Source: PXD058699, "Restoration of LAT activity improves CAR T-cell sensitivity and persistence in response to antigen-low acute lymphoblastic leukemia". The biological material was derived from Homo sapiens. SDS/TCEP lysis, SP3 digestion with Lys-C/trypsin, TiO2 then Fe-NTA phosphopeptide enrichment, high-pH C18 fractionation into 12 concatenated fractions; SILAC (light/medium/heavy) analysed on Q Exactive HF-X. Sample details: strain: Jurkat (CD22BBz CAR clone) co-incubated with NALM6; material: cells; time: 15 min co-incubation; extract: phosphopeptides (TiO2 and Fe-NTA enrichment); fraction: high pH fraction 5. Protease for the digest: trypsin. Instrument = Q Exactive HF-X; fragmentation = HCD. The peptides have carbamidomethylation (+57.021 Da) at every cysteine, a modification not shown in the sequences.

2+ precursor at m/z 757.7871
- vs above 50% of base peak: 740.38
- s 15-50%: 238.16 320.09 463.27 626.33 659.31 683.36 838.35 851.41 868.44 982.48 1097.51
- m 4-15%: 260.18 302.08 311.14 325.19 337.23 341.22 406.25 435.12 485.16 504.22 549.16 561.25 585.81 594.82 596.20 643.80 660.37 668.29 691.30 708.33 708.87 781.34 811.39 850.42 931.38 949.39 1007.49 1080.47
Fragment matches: 238.16 (y2); 337.23 (y3); 504.22 (y4); 561.25 (y5); 781.34 (y7); 838.35 (y8); 1080.47 (y10); 320.09 (b3); 435.12 (b4); 549.16 (b5); 406.25 (y4-H3PO4); 463.27 (y5-H3PO4); 626.33 (y6-H3PO4); 683.36 (y7-H3PO4); 740.38 (y8-H3PO4); 868.44 (y9-H3PO4); 949.39 (y9-NH3); 982.48 (y10-H3PO4); 1097.51 (y11-H3PO4); 302.08 (b3-H2O); 485.16 (b5-CH4SO)
Shortlist: {"DGM[Oxidation]DNQGGYGS[Phospho]VGR[Label:13C(6)]": "99%"}
Formula: C49[13C]6H86N19O27PS | Calculated monoisotopic mass: 1513.5600 Da | Mass error: -0.2 ppm | Bonds covered: 9 of 13 | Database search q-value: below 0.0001 | Source protein: Heterogeneous nuclear ribonucleoprotein H3 (HNRNPH3, P31942) | Position in protein: 288-301 | Protein's organism: Homo sapiens | Order taken from the database: D1-M3, G8-Y9, G13-R14